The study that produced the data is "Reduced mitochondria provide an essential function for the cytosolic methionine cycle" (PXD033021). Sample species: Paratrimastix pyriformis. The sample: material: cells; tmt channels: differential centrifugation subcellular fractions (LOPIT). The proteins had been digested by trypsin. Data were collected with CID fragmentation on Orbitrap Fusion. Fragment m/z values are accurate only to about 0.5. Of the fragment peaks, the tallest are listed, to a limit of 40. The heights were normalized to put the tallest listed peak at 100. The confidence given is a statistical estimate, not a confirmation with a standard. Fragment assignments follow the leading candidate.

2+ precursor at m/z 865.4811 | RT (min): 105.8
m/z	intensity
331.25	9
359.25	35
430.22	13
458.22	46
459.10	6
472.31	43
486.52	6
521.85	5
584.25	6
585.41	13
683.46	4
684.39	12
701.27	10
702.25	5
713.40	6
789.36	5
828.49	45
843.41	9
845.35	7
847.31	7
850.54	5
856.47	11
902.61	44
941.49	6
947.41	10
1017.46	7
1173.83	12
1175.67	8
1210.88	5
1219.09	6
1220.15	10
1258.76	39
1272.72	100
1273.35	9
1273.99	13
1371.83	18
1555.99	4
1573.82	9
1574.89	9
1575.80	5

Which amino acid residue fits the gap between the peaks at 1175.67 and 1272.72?
Here the gap is 97.05, a match for proline (P) with its residue mass of 97.05.

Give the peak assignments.
472.31,y4
789.36,y7
902.61,y8
1017.46,y9
1175.67,y11
1272.72,y12
1371.83,y13
359.25,b1
458.22,b2
713.40,b5
828.49,b6
941.49,b7
1258.76,b10
1555.99,b13
331.25,a1
430.22,a2
856.47,precursor-H2O²⁺
459.10,b2 isotope

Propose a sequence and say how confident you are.
#1 [TMT6plex]-EVPSADLTTDAIIR - very strong

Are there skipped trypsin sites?
No missed cleavages.

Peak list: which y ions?
y4, y7, y8, y9, y11, y12 and y13.

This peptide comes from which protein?
ethanolamine-phosphate cytidylyltransferase (PAPYR_1898, A0ABQ8URJ4), residues 349 to 362.

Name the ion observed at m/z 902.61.
At m/z 902.61: y8, corresponding to the last 8 residues (LTTDAIIR), charge 1+.